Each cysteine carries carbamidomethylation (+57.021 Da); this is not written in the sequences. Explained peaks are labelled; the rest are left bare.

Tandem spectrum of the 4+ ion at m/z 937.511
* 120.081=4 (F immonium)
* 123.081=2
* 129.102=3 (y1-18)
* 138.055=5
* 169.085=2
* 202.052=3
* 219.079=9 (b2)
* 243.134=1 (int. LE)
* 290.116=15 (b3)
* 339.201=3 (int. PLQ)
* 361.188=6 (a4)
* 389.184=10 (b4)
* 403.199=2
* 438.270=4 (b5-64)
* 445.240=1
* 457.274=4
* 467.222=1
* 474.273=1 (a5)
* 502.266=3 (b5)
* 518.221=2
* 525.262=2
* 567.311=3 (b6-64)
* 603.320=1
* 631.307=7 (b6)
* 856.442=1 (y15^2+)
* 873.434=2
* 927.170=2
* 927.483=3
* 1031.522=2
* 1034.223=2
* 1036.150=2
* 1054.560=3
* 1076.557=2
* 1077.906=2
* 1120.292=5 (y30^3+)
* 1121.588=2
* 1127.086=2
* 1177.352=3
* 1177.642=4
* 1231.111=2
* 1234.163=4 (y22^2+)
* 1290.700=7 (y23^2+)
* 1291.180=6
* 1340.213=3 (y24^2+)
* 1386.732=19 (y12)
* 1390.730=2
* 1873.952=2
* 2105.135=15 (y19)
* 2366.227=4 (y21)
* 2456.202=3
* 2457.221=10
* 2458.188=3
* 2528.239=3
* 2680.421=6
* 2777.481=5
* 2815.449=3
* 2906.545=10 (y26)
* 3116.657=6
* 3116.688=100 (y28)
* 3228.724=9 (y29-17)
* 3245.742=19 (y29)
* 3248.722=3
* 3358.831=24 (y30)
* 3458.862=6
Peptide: AM(ox)AVLEPLQVVITNFPAPKPLDIRVPNFPADETK
Confidence: 0.90
Lower-ranked matches: none close
Share of listed intensity explained: 72%
Cleavages seen: 13 of 33
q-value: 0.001

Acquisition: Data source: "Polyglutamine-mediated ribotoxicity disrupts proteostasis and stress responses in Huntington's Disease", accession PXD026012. Species in the dataset: Homo sapiens and Mus musculus. The sample: method: HCD, Orbitrap MS/MS peak list (MaxQuant). The sample was digested using trypsin. Processing: isotope clusters collapsed and converted to charge 1; other peaks left as measured.